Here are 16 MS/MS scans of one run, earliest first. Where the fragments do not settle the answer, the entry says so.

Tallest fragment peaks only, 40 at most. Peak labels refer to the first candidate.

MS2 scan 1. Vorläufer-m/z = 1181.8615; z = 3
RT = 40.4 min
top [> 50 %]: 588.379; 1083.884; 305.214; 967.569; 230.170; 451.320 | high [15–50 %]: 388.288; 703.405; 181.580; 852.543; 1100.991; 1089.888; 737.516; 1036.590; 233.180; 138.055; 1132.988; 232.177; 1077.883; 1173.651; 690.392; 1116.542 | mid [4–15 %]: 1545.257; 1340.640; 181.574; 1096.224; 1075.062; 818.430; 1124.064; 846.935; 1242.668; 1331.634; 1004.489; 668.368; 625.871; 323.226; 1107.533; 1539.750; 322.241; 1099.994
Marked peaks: 451.320 = y1 | 588.379 = y2 | 703.405 = y3 | 818.430 = y4 | 625.871 = y5^2 | 690.392 = y6^2 | 737.516 = b1 | 852.543 = b2 | 967.569 = b3 | 846.935 = y9-H3PO4^2 | 1004.489 = y12-H3PO4^2 | 1036.590 = b4-H3PO4 | 1173.651 = b5-H3PO4 | 1340.640 = b6-H3PO4 | 305.214 = whole tag
Ranked matches:
- (+304.21)-K(+304.21)DDS(+79.97)HS(+79.97)AEDS(+79.97)EDEK(+304.21)DDHK(+304.21): 0.85

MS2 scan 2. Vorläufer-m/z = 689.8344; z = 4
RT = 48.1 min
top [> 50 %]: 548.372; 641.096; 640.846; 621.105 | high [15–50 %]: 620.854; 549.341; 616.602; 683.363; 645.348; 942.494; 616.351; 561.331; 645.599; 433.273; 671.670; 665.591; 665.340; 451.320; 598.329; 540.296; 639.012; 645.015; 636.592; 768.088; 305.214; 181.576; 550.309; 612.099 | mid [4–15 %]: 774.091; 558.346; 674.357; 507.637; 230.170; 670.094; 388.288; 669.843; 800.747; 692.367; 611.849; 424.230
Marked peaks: 451.320 = y1 | 548.372 = y2 | 598.329 = y7^2 | 433.273 = b1 | 561.331 = b2 | 549.341 = y7-H3PO4^2 | 683.363 = y9-H3PO4^2 | 942.494 = b6-H3PO4 | 665.340 = prec-H3PO4^4 | 305.214 = whole tag | 665.591 = prec-H3PO4^4 M+1
Ranked matches:
- (+304.21)-QQPSQS(+79.97)PRTS(+79.97)PNRLS(+79.97)PK(+304.21): 0.60
- (+304.21)-QQPS(+79.97)QSPRTS(+79.97)PNRLS(+79.97)PK(+304.21): 0.20
Positional isomers that this scan does not fully resolve.

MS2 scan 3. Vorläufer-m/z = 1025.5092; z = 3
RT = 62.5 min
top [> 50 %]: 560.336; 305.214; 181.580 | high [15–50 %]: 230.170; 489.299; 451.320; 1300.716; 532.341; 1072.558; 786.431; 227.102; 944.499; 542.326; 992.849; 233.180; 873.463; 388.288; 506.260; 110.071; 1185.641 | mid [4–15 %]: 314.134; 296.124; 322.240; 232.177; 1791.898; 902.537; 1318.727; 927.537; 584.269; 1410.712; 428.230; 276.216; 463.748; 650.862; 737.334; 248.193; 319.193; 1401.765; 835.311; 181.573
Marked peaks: 451.320 = y1 | 489.299 = b2 | 560.336 = b3 | 786.431 = b5 | 873.463 = b6 | 944.499 = b7 | 1072.558 = b8 | 1185.641 = b9 | 902.537 = y5-H3PO4 | 1300.716 = y9-H3PO4 | 650.862 = y9-H3PO4^2 | 1401.765 = y10-H3PO4 | 1791.898 = y14-H3PO4 | 542.326 = b3-H2O | 532.341 = a3 | 992.849 = prec-H3PO4^3 | 227.102 = internal-PE | 296.124 = internal-PES-H2O | 314.134 = internal-PES | 305.214 = whole tag
Ranked matches:
- (+304.21)-PSAPESAQLSSSETPEATPRES(+79.97)K(+304.21): 0.95

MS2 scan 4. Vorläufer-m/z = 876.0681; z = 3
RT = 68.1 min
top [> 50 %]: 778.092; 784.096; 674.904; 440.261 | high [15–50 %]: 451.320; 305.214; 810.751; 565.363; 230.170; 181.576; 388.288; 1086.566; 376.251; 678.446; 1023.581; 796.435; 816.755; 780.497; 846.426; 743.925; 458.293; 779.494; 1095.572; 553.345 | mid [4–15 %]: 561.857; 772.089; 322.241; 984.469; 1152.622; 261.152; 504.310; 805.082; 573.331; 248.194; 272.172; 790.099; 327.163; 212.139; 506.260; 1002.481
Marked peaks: 272.172 = y2 | 440.261 = y4 | 553.345 = y5 | 561.857 = y7^2 | 674.904 = y9^2 | 376.251 = b1 | 504.310 = b2 | 573.331 = b3-H3PO4 | 846.426 = b6-H3PO4 | 305.214 = whole tag
Ranked matches:
- (+304.21)-AQS(+79.97)GTDS(+79.97)S(+79.97)PEHK(+304.21)IPAPR: 0.85
- (+304.21)-AQSGT(+79.97)DS(+79.97)S(+79.97)PEHK(+304.21)IPAPR: 0.10
Positional isomers that this scan does not fully resolve.

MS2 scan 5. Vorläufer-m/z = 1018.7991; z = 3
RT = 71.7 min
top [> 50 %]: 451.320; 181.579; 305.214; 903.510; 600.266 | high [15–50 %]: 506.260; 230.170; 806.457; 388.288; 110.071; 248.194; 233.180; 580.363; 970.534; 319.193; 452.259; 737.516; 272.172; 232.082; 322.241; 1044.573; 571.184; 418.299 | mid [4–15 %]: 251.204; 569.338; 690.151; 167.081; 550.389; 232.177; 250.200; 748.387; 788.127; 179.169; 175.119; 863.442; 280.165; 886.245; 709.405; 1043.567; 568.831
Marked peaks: 451.320 = y1 | 580.363 = y2 | 709.405 = y3 | 806.457 = y4 | 903.510 = y5 | 452.259 = y5^2 | 737.516 = b1 | 1043.567 = y7-H3PO4 | 568.831 = b5-H3PO4^2 | 305.214 = whole tag
Ranked matches:
- (+304.21)-K(+304.21)SS(+79.97)QDSDT(+79.97)PAQAS(+79.97)PPEEK(+304.21): 0.40
- (+304.21)-K(+304.21)S(+79.97)SQDSDT(+79.97)PAQAS(+79.97)PPEEK(+304.21): 0.20
- (+304.21)-K(+304.21)SS(+79.97)QDS(+79.97)DTPAQAS(+79.97)PPEEK(+304.21): 0.15
- (+304.21)-K(+304.21)S(+79.97)SQDS(+79.97)DTPAQAS(+79.97)PPEEK(+304.21): 0.05
Positional isomers that this scan does not fully resolve.

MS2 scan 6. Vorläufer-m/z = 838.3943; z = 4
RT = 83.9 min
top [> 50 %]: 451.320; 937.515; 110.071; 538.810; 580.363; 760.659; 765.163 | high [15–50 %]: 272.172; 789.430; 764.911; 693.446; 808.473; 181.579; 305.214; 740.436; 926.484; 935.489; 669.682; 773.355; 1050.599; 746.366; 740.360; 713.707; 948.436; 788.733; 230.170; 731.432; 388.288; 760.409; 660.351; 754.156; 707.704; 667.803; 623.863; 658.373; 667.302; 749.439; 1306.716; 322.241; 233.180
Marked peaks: 451.320 = y1 | 580.363 = y2 | 693.446 = y3 | 808.473 = y4 | 937.515 = y5 | 1050.599 = y6 | 538.810 = b7^2 | 623.863 = b9^2 | 658.373 = b10-H3PO4^2 | 110.071 = imm(H) | 305.214 = whole tag
Ranked matches:
- (+304.21)-RSLRGSDAVS(+79.97)ETS(+79.97)SVS(+79.97)HIEDLEK(+304.21): 0.20
- (+304.21)-RSLRGSDAVS(+79.97)ETS(+79.97)S(+79.97)VSHIEDLEK(+304.21): 0.15
- (+304.21)-RSLRGSDAVS(+79.97)ETSS(+79.97)VS(+79.97)HIEDLEK(+304.21): 0.15
- (+304.21)-RSLRGSDAVS(+79.97)ET(+79.97)SSVS(+79.97)HIEDLEK(+304.21): 0.10
Positional isomers that this scan does not fully resolve.

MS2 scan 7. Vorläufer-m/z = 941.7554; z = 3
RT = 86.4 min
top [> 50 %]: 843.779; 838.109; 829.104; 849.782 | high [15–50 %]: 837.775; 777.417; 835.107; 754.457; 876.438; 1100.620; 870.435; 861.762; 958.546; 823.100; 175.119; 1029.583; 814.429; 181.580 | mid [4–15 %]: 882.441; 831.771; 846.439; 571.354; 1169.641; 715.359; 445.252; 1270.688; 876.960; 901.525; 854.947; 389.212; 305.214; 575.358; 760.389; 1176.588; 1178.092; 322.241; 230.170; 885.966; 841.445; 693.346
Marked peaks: 175.119 = y1 | 445.252 = y4 | 754.457 = y7 | 901.525 = y8 | 958.546 = y9 | 1029.583 = y10 | 1100.620 = y11 | 575.358 = b2 | 777.417 = b4 | 389.212 = b4^2 | 1169.641 = y12-H3PO4 | 1270.688 = y13-H3PO4 | 760.389 = b4-NH3 | 846.439 = b5-H2O | 305.214 = whole tag
Ranked matches:
- (+304.21)-NRSDSS(+79.97)TS(+79.97)RTS(+79.97)AAGFPLVAAQR: 0.15
- (+304.21)-NRSDS(+79.97)S(+79.97)TSRTS(+79.97)AAGFPLVAAQR: 0.10
- (+304.21)-NRSDS(+79.97)STS(+79.97)RTS(+79.97)AAGFPLVAAQR: 0.10
- (+304.21)-NRSDSS(+79.97)T(+79.97)SRTS(+79.97)AAGFPLVAAQR: 0.10
Positional isomers that this scan does not fully resolve.

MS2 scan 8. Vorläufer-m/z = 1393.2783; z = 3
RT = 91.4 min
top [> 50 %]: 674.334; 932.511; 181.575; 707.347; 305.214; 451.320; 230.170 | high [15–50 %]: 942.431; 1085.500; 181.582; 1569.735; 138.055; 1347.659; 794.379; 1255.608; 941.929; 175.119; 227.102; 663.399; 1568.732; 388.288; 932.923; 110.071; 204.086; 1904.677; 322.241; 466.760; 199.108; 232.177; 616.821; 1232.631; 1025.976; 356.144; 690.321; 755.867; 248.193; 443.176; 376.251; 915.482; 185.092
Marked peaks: 175.119 = y1 | 707.347 = y6 | 794.379 = y7 | 1085.500 = y10 | 1255.608 = y12 | 1568.732 = y15 | 932.511 = b5 | 466.760 = b5^2 | 1232.631 = b7 | 616.821 = b7^2 | 1347.659 = b8 | 674.334 = b8^2 | 755.867 = b9^2 | 690.321 = y6-NH3 | 915.482 = b5-NH3 | 941.929 = b13-H3PO4^2 | 185.092 = internal-SP | 199.108 = internal-PE-CO | 227.102 = internal-PE | 356.144 = internal-PEE | 443.176 = internal-SPEE | 110.071 = imm(H) | 305.214 = whole tag | 942.431 = b13-H3PO4^2 M+1 | 1569.735 = y15 M+1
Ranked matches:
- (+304.21)-LRNEDYHDYSS(+79.97)TDVSPEESPSEGLGSFSPGSYQR picked at isotope +1: 0.30
- (+304.21)-LRNEDYHDYSST(+79.97)DVSPEESPSEGLGSFSPGSYQR picked at isotope +1: 0.25
- (+304.21)-LRNEDYHDYS(+79.97)STDVSPEESPSEGLGSFSPGSYQR picked at isotope +1: 0.25
Positional isomers that this scan does not fully resolve.

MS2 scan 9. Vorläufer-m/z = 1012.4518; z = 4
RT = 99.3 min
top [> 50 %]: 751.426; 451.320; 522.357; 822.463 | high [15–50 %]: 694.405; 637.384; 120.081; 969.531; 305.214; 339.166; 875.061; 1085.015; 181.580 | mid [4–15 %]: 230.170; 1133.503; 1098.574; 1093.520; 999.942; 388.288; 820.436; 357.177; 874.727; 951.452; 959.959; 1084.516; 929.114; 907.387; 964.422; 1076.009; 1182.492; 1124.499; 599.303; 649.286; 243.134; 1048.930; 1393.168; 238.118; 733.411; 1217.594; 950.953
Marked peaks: 451.320 = y1 | 522.357 = y2 | 637.384 = y3 | 694.405 = y4 | 751.426 = y5 | 822.463 = y6 | 969.531 = y7 | 1098.574 = y8 | 733.411 = y5-H2O | 649.286 = b8-H3PO4^2 | 1048.930 = b14-H3PO4^2 | 243.134 = internal-LE | 357.177 = internal-APST | 599.303 = internal-PTGTLE | 120.081 = imm(F) | 305.214 = whole tag
Ranked matches:
- (+304.21)-HRSNS(+79.97)FS(+79.97)DEREFS(+79.97)APSTPTGTLEFAGGDAK(+304.21): 0.20
- (+304.21)-HRS(+79.97)NSFS(+79.97)DEREFS(+79.97)APSTPTGTLEFAGGDAK(+304.21): 0.15
- (+304.21)-HRS(+79.97)NS(+79.97)FSDEREFS(+79.97)APSTPTGTLEFAGGDAK(+304.21): 0.15
Positional isomers that this scan does not fully resolve.

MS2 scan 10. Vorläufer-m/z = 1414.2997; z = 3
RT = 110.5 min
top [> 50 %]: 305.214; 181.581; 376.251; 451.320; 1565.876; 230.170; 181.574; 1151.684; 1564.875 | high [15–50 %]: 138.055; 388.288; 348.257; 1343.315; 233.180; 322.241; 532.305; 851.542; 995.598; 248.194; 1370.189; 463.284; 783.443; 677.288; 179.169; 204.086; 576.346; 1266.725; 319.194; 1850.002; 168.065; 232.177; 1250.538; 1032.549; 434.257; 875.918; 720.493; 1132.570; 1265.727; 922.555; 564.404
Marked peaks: 451.320 = y1 | 851.542 = y4 | 995.598 = y6 | 1151.684 = y8 | 576.346 = y8^2 | 1265.727 = y9 | 1564.875 = y12 | 1850.002 = y15 | 376.251 = b1 | 463.284 = b2 | 532.305 = b3-H3PO4 | 348.257 = a1 | 305.214 = whole tag | 1266.725 = y9 M+1 | 1565.876 = y12 M+1
Ranked matches:
- (+304.21)-ASS(+79.97)TGTESS(+79.97)DDFEERDPDLGDGIENGVGSPFRK(+304.21) picked at isotope +1: 0.20
- (+304.21)-ASS(+79.97)TGTES(+79.97)SDDFEERDPDLGDGIENGVGSPFRK(+304.21) picked at isotope +1: 0.15
- (+304.21)-ASS(+79.97)TGT(+79.97)ESSDDFEERDPDLGDGIENGVGSPFRK(+304.21) picked at isotope +1: 0.10
- (+304.21)-ASS(+79.97)T(+79.97)GTESSDDFEERDPDLGDGIENGVGSPFRK(+304.21) picked at isotope +1: 0.10
Positional isomers that this scan does not fully resolve.

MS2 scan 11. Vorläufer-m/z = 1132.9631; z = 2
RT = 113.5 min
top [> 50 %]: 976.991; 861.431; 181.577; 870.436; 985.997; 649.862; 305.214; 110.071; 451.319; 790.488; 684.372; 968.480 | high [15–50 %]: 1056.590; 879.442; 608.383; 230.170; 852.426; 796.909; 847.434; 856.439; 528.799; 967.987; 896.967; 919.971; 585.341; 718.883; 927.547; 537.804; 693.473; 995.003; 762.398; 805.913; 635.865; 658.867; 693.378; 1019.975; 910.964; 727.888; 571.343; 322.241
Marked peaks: 608.383 = b2 | 790.488 = b4-H3PO4 | 927.547 = b5-H3PO4 | 1056.590 = b6-H3PO4 | 585.341 = b7-H3PO4^2 | 649.862 = b8-H3PO4^2 | 693.378 = b9-H3PO4^2 | 693.473 = a3 | 110.071 = imm(H) | 305.214 = whole tag
Ranked matches:
- (+304.21)-FRIS(+79.97)HELESSS(+79.97)S(+79.97)EVN: 0.35
- (+304.21)-FRIS(+79.97)HELESS(+79.97)SS(+79.97)EVN: 0.20
- (+304.21)-FRIS(+79.97)HELESS(+79.97)S(+79.97)SEVN: 0.10
Positional isomers that this scan does not fully resolve.

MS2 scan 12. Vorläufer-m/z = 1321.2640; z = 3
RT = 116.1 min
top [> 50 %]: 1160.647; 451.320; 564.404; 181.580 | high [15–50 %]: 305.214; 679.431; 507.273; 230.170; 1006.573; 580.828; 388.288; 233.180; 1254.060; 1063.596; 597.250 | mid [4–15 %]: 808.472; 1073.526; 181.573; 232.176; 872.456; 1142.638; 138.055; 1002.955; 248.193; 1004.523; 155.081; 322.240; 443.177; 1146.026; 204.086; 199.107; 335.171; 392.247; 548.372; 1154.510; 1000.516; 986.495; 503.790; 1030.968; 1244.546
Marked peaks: 451.320 = y1 | 564.404 = y2 | 679.431 = y3 | 808.472 = y4 | 1006.573 = y6 | 503.790 = y6^2 | 1063.596 = y7 | 1160.647 = y8 | 580.828 = y8^2 | 392.247 = b1 | 507.273 = b2 | 1142.638 = y8-H2O | 155.081 = internal-PG | 199.107 = internal-PT | 443.177 = internal-PTED | 597.250 = internal-PGPTED | 305.214 = whole tag
Ranked matches:
- (+304.21)-SDSRASNS(+79.97)PEQSSC(+57.02)LEGLDS(+79.97)EVPGPTEDLK(+304.21) picked at isotope +2: 0.20
- (+304.21)-SDSRASNS(+79.97)PEQSS(+79.97)C(+57.02)LEGLDSEVPGPTEDLK(+304.21) picked at isotope +2: 0.10
- (+304.21)-SDSRASNS(+79.97)PEQS(+79.97)SC(+57.02)LEGLDSEVPGPTEDLK(+304.21) picked at isotope +2: 0.10
- (+304.21)-SDS(+79.97)RASNS(+79.97)PEQSSC(+57.02)LEGLDSEVPGPTEDLK(+304.21) picked at isotope +2: 0.10
Positional isomers that this scan does not fully resolve.

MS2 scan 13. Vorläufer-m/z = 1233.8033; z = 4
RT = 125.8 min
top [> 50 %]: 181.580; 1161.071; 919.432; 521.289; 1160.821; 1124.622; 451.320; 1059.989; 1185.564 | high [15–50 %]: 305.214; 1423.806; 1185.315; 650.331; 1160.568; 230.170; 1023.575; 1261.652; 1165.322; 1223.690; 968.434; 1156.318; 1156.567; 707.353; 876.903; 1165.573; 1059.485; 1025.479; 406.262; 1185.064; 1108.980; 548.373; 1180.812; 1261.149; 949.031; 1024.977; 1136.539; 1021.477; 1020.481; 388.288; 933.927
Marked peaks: 451.320 = y1 | 1023.575 = y6 | 1124.622 = y7 | 1223.690 = y8 | 1423.806 = y10 | 949.031 = y15^2 | 406.262 = b1 | 521.289 = b2 | 650.331 = b3 | 707.353 = b4 | 919.432 = b6 | 1020.481 = b7 | 876.903 = b13^2 | 933.927 = b14^2 | 1261.149 = y21-H3PO4^2 | 968.434 = b15-H3PO4^2 | 1024.977 = b16-H3PO4^2 | 305.214 = whole tag | 1021.477 = b7 M+1 | 1025.479 = b16-H3PO4^2 M+1 | 1261.652 = y21-H3PO4^2 M+1
Ranked matches:
- (+304.21)-TDEGPDTPSYNRDNS(+79.97)IS(+79.97)PES(+79.97)DVDTASTISLVTGETERK(+304.21): 0.65
- (+304.21)-TDEGPDTPSYNRDNS(+79.97)IS(+79.97)PESDVDTAS(+79.97)TISLVTGETERK(+304.21): 0.10
- (+304.21)-TDEGPDTPSYNRDNS(+79.97)IS(+79.97)PESDVDT(+79.97)ASTISLVTGETERK(+304.21): 0.05
Positional isomers that this scan does not fully resolve.

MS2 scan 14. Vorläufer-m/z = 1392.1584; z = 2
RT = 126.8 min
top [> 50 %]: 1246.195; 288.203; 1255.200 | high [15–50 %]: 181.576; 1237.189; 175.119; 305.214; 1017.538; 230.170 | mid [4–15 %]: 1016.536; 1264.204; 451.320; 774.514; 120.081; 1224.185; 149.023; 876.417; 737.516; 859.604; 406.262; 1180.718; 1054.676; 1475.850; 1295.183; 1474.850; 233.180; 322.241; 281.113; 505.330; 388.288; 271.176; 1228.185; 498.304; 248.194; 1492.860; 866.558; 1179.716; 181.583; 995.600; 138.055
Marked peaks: 175.119 = y1 | 288.203 = y2 | 1016.536 = y10 | 406.262 = b1 | 505.330 = b2 | 774.514 = b4 | 271.176 = y2-NH3 | 305.214 = whole tag | 1017.538 = y10 M+1
Ranked matches:
- (+304.21)-TVIRLPS(+79.97)GS(+79.97)GPAS(+79.97)PTTGSAVDIR: 0.65

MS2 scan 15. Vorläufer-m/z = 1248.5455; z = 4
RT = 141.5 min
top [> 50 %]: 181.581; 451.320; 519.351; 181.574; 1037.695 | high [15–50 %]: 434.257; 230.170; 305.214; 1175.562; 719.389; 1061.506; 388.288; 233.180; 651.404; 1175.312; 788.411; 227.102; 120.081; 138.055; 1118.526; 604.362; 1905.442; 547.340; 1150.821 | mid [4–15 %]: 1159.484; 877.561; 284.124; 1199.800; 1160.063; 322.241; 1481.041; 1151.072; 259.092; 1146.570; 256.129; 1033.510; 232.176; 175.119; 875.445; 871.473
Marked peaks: 451.320 = y1 | 1037.695 = y4 | 519.351 = y4^2 | 651.404 = y6^2 | 434.257 = b1 | 547.340 = b2 | 604.362 = b3 | 719.389 = b4 | 1159.484 = b8 | 788.411 = b5-H3PO4 | 875.445 = b6-H3PO4 | 1061.506 = b8-H3PO4 | 1118.526 = b9-H3PO4 | 227.102 = internal-PE | 256.129 = internal-TPG | 259.092 = internal-EE | 284.124 = internal-EGP | 120.081 = imm(F) | 305.214 = whole tag
Ranked matches:
- (+304.21)-ELGDS(+79.97)SGEGPEFVEEEEEVALRS(+79.97)DS(+79.97)EGS(+79.97)DYTPGK(+304.21)K(+304.21): 0.25
- (+304.21)-ELGDSS(+79.97)GEGPEFVEEEEEVALRS(+79.97)DS(+79.97)EGS(+79.97)DYTPGK(+304.21)K(+304.21): 0.10
- (+304.21)-ELGDS(+79.97)SGEGPEFVEEEEEVALRSDS(+79.97)EGS(+79.97)DYT(+79.97)PGK(+304.21)K(+304.21): 0.10
- (+304.21)-ELGDS(+79.97)SGEGPEFVEEEEEVALRS(+79.97)DS(+79.97)EGSDYT(+79.97)PGK(+304.21)K(+304.21): 0.10
Positional isomers that this scan does not fully resolve.

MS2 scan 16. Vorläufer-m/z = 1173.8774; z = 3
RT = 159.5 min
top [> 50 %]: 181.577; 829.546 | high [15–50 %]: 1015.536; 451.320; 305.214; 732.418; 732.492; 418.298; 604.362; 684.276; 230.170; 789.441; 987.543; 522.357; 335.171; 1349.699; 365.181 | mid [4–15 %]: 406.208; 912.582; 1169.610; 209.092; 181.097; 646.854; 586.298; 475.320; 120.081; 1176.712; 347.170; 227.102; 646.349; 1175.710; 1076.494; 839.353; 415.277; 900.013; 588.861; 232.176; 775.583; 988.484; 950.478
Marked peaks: 451.320 = y1 | 522.357 = y2 | 732.492 = y4 | 829.546 = y5 | 415.277 = y5^2 | 646.349 = y9^2 | 418.298 = b1 | 475.320 = b2 | 604.362 = b3 | 732.418 = b4 | 789.441 = b5 | 1015.536 = b7 | 1169.610 = b9 | 912.582 = y6-H3PO4 | 1349.699 = b11-H3PO4 | 987.543 = a7 | 209.092 = internal-PE-H2O | 227.102 = internal-PE | 305.214 = whole tag | 646.854 = y9^2 M+1
Ranked matches:
- (+304.21)-LGEQGPEPGPT(+79.97)PPQT(+79.97)PT(+79.97)PPST(+79.97)PPLAK(+304.21): 0.85
- (+304.21)-LGEQGPEPGPT(+79.97)PPQT(+79.97)PTPPS(+79.97)T(+79.97)PPLAK(+304.21): 0.05
Positional isomers that this scan does not fully resolve.

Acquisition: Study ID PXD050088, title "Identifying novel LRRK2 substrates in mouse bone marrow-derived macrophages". Material from Mus musculus was analysed. The study asks how the Parkinson's disease-linked LRRK2 G2019S variant, and a kinase-dead D1994A mutant, change LRRK2 substrate phosphorylation in mouse bone marrow-derived macrophages after lysosomal damage. Wild-type and mutant macrophages, untreated or treated with LLOMe, were compared by TMTpro 16-plex proteomics and phosphoproteomics with four replicates per condition. Experimental condition: material: bone marrow-derived macrophages. The digest was prepared with trypsin. Instrument: Orbitrap Eclipse, HCD.